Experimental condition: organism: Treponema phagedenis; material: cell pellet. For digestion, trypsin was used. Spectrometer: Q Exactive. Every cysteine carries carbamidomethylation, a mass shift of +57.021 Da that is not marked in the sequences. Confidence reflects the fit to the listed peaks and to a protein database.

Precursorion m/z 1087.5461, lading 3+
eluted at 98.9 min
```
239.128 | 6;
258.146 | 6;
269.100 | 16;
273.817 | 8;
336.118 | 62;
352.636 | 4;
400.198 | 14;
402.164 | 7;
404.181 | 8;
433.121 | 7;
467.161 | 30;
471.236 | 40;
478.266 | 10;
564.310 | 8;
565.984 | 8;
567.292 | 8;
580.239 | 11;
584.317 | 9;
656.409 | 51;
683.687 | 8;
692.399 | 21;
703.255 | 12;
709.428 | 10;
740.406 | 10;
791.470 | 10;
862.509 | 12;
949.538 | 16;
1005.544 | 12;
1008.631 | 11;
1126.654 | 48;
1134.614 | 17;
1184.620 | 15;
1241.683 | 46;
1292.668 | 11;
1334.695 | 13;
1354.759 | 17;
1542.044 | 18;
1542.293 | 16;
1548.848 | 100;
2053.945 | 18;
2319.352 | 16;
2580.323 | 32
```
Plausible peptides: no peptide assigned
Measured neutral mass: 3259.616 Da